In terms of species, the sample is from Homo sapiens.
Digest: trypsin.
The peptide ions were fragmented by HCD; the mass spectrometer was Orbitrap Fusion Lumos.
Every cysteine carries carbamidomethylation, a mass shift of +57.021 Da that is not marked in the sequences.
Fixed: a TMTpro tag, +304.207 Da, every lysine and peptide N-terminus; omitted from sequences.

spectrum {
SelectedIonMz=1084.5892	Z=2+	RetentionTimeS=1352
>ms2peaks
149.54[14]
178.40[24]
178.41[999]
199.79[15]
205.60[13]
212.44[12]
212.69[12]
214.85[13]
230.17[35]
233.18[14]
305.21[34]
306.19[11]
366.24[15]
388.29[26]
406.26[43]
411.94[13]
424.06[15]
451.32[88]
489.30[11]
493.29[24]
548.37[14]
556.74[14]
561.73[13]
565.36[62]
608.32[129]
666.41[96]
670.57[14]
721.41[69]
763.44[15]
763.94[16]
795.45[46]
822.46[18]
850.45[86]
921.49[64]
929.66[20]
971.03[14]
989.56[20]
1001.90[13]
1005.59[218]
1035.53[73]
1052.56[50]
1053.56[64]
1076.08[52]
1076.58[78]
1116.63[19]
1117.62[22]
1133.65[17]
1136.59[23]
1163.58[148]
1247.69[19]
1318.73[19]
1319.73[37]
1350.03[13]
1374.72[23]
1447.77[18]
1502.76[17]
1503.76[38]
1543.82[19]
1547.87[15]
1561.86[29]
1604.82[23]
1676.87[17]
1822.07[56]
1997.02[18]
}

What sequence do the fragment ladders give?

Taking the precursor at m/z 1084.5892 with its charge of 2+, we get a neutral mass of 2167.164 Da.

Beginning at water plus a proton (19.018), read the y ions from the C-terminus:
y1 451.32: +432.30 = K(+304.21)
y2 565.36: +114.04 = N
y3 666.41: +101.05 = T
y4 795.45: +129.04 = E
y6 1005.59: +210.14 = a gap that fits L/I + P (order open)
y7 1133.65: +128.06 = Q
y8 1247.69: +114.04 = N
y9 1318.73: +71.04 = A
y10 1447.77: +129.04 = E
The gap from the last y ion to the whole peptide (MH+) is 720.40, which corresponds to a gap that this step does not resolve

The b series is read from the N-terminus and starts from a proton (1.007):
b1 406.26: +405.25 = T with the terminal +304.21
b2 493.29: +87.03 = S
b3 608.32: +115.03 = D
b4 721.41: +113.09 = L/I
b5 850.45: +129.04 = E
b6 921.49: +71.04 = A
b7 1035.53: +114.04 = N
b8 1163.58: +128.05 = Q
b(n) 1502.76: +339.18 = a gap that this step does not resolve
What remains between the final b ion and the whole peptide (MH+, less water)? 647.40 = a gap that this step does not resolve

So far the sequence reads TSDLEANQ{210.14}ETNK, with masses in place of the unread parts. Leu and Ile weigh the same, so both are written L.

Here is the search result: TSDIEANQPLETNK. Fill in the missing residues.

210.14 = PL (calculated 210.137)
Total: 2167.162 Da calculated, 2167.164 Da from the precursor.

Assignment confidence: 0.99
Identified fragments: 1005.59 [y6], 1163.58 [b8], 608.32 [b3], 666.41 [y3], 451.32 [y1], 850.45 [b5], 1076.58 [precursor-NH3(2+) iso1], 1035.53 [b7], 721.41 [b4], 921.49 [b6], 565.36 [y2], 1076.08 [precursor-NH3(2+)], 795.45 [y4], 406.26 [b1], 305.21 [tag ion], 493.29 [b2], 1117.62 [y7-NH3 iso1], 1116.63 [y7-NH3], 1543.82 [y11-NH3], 1247.69 [y8], 1318.73 [y9], 822.46 [a5], 1447.77 [y10], 1133.65 [y7], 1502.76 [b11]